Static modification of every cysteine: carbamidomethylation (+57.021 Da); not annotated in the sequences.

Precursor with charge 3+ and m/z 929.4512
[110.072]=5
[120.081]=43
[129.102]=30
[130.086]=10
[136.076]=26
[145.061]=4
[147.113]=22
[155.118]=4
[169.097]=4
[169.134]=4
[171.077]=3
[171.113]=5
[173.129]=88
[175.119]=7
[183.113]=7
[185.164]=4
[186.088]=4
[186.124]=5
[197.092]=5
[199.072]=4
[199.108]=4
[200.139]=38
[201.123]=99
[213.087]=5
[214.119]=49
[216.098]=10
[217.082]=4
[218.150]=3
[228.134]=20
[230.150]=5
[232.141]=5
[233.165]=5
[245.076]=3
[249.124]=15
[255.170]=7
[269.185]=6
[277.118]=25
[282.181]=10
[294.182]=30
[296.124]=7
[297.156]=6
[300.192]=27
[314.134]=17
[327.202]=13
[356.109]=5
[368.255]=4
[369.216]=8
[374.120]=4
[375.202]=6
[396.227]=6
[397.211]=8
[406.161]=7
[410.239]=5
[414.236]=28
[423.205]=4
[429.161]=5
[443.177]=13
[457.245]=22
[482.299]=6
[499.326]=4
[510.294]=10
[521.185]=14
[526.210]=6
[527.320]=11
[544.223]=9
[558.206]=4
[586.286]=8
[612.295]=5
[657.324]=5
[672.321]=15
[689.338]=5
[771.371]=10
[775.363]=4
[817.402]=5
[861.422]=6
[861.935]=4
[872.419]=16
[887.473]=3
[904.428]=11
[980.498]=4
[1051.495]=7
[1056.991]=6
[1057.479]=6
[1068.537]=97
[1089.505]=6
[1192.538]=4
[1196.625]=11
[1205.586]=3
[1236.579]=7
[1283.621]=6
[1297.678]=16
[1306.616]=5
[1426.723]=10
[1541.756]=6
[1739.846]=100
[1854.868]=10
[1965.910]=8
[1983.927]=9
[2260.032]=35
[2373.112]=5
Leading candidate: SLVNIFEEDPTDETKPVTNAEYFK - secure
PTMs: none
Chemical formula: C125H188N28O44
Explained intensity: 86%
Bond coverage: 20 of 23
Order not fixed by the main ion series: S1-L2, P10-T11, P16-V17
Interpreted peaks:
m/z 147.11: y1
m/z 294.18: y2
m/z 457.25: y3
m/z 586.29: y4
m/z 657.32: y5
m/z 771.37: y6
m/z 872.42: y7
m/z 1068.54: y9
m/z 1196.63: y10
m/z 1297.68: y11
m/z 1426.72: y12
m/z 1541.76: y13
m/z 1739.85: y15
m/z 1854.87: y16
m/z 1983.93: y17
m/z 1056.99: y18++
m/z 2260.03: y19
m/z 2373.11: y20
m/z 201.12: b2
m/z 300.19: b3
m/z 414.24: b4
m/z 527.32: b5
m/z 129.10: y1-H2O
m/z 130.09: y1-NH3
m/z 861.42: y15-H2O++
m/z 1965.91: y17-H2O
m/z 183.11: b2-H2O
m/z 282.18: b3-H2O
m/z 396.23: b4-H2O
m/z 397.21: b4-NH3
m/z 510.29: b5-NH3
m/z 173.13: a2
m/z 499.33: a5
m/z 171.11: int. PT-CO
m/z 186.09: int. NA
m/z 186.12: int. VN-CO
m/z 199.07: int. TD-H2O
m/z 199.11: int. PT
m/z 200.14: int. NI-CO
m/z 213.09: int. DP
m/z 214.12: int. VN
m/z 216.10: int. TN
m/z 217.08: int. TD
m/z 228.13: int. NI
m/z 230.15: int. TK
m/z 245.08: int. ED
m/z 249.12: int. FE-CO
m/z 277.12: int. FE
m/z 296.12: int. DPT-H2O
m/z 314.13: int. DPT
m/z 327.20: int. LVN
m/z 356.11: int. EED-H2O
m/z 374.12: int. EED
m/z 375.20: int. NIF
m/z 406.16: int. FEE
m/z 429.16: int. DPTD
m/z 443.18: int. EDPT
m/z 521.19: int. FEED
m/z 544.22: int. PTDET
m/z 612.30: int. PVTNAE
m/z 672.32: int. PTDETK
m/z 120.08: imm. F
m/z 136.08: imm. Y

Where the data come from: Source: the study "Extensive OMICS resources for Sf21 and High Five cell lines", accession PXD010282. Organisms in this study: Spodoptera frugiperda and Trichoplusia ni. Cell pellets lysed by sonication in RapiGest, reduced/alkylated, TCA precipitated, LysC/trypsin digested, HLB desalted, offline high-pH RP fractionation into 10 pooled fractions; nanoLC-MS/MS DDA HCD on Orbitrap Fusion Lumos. Sample conditions: strain: Sf21; material: cells; extract: tryptic peptides, high pH reversed-phase prefractionated; method: MaxQuant Andromeda peak list, HCD FTMS. Digestion protease: trypsin. Processing: isotope clusters collapsed and converted to charge 1; other peaks left as measured.